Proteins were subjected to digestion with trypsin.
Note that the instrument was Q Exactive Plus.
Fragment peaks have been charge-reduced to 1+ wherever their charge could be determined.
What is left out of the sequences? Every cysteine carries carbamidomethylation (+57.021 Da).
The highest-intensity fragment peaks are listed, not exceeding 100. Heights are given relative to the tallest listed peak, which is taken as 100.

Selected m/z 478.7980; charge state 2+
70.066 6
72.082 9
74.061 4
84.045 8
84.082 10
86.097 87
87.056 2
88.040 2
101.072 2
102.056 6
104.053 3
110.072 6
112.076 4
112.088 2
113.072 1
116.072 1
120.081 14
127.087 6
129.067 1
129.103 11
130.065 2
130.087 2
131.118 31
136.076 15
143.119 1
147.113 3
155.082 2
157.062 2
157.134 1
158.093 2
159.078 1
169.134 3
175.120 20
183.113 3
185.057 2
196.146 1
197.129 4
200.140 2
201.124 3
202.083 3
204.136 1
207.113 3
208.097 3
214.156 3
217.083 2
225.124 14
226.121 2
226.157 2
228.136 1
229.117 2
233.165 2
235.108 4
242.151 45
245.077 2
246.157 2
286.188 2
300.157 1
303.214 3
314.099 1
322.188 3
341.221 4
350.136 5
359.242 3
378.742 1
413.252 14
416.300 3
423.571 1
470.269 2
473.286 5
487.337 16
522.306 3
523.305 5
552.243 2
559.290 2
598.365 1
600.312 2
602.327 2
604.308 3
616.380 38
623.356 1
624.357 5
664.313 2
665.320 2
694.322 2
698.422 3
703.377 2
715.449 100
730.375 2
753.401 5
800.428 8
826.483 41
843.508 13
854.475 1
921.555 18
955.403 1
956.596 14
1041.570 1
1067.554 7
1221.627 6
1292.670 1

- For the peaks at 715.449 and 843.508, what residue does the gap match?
  The spacing of 128.059 matches glutamine (Q), whose residue mass is 128.059.

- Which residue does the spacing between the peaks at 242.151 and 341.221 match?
  gap=99.070; residue=valine (V); residue mass=99.068

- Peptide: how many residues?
  8 residues in total.

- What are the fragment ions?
  y1 = 175.120, y2 = 303.214, y3 = 416.300, y4 = 487.337, y5 = 616.380, y6 = 715.449, y7 = 843.508, b2 = 242.151, b3 = 341.221, y1-NH3 = 158.093, y2-NH3 = 286.188, y5-H2O = 598.365, y6-NH3 = 698.422, y7-NH3 = 826.483, y7-H2O^2+ = 413.252, b2-NH3 = 225.124, a2 = 214.156, parent = 956.596, internal QV-CO = 200.140, internal VE-CO = 201.124, internal QV = 228.136, internal VE = 229.117, internal VEA = 300.157, Imm-V = 72.082, Imm-E-H2O = 84.045, Imm-K-NH3 = 84.082, Imm-L/I = 86.097, Imm-Q = 101.072, Imm-E = 102.056, Imm-R-NH3 = 112.088

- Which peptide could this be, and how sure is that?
  LQVEAIKR - 99%